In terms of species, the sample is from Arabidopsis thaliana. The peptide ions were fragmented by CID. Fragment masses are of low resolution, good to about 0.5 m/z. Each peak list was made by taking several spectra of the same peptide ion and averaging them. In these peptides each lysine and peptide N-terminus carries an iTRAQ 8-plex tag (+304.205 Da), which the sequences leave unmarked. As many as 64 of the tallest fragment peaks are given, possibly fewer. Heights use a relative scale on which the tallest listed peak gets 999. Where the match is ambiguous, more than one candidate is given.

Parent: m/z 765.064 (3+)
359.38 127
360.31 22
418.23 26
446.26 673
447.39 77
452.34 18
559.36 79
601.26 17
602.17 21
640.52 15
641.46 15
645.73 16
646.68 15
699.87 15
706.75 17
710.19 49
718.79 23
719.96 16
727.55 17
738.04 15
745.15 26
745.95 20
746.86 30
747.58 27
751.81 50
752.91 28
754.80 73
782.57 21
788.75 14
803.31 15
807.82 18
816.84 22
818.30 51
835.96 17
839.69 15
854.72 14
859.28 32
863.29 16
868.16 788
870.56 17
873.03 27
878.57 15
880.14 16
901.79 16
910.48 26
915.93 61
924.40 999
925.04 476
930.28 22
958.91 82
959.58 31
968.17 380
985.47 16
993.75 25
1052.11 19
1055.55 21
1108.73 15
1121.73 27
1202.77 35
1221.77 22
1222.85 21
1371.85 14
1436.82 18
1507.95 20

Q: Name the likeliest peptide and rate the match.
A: LGTDSYNFSFAQVLSPSR - 99%

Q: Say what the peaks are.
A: y(3) 359.38; y(3) iso1 360.31; b(1) 418.23; y(4) 446.26; y(5) 559.36; b(10)^2+ 718.79; b(13)^2+ 868.16; b(14)^2+ 924.40; b(15)-18^2+ 958.91; b(15)^2+ 968.17; b(7) 1055.55; b(8) 1202.77; b(11) 1507.95

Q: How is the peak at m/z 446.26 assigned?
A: m/z 446.26 = y(4); the last 4 residues (SPSR), charge 1+.

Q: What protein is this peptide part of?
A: Calcium sensing receptor, chloroplastic (CAS, Q9FN48), residues 348 to 365.

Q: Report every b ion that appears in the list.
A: b1, b7, b8, b10, b11, b13, b14 and b15.

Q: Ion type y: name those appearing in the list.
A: y3, y4 and y5.